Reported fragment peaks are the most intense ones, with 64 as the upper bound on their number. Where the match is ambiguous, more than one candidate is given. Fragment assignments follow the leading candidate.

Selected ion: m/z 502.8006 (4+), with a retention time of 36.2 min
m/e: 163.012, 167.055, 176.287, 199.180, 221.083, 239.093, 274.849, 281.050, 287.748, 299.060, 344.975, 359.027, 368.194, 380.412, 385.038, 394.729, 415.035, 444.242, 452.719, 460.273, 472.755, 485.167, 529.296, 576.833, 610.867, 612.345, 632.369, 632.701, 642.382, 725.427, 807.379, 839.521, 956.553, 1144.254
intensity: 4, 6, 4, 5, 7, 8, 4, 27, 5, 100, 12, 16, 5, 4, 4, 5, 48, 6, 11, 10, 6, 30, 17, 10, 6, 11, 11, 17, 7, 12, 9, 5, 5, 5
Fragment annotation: y6 at 612.345, y7 at 725.427, y12++ at 610.867, y18++++ at 460.273, y19+++ at 632.369, b8++ at 394.729, b11++ at 529.296, b13++ at 642.382, b12-H2O++ at 576.833, y19+++ iso1 at 632.701
Shortlist: {"IGHRIPGGPATLILHTVGAK": "good, 90%"}
PTMs: none; Chemical formula: C91H154N28O23; Calculated monoisotopic mass: 2007.1742 Da; Precursor mass error: -0.4 ppm; Intensity explained: 24%; Bond coverage: 6 of 19; Source protein: Deazaflavin-dependent nitroreductase family protein (MSMEG_5030, A0R292); Residues: 27-46; Precursor neutral mass: 2007.173 Da; Residues whose order the peaks leave open: H3-G8, P9-T11, H15-K20

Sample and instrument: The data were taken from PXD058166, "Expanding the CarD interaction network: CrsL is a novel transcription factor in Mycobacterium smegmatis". The sample originates from Mycolicibacterium smegmatis. Recorded for this sample: material: cells; genotype: CarD-FLAG; treatment: anhydrotetracycline induction; dose: 1 ng/mL anhydrotetracycline; time: stationary phase (24 h); medium: Middlebrook 7H9 with 0.2% glycerol and 0.05% Tween 80; extract: anti-FLAG immunoprecipitation eluate. Proteins were cut into peptides with trypsin. The measurements used Orbitrap Fusion Lumos as the mass spectrometer and HCD for fragmentation.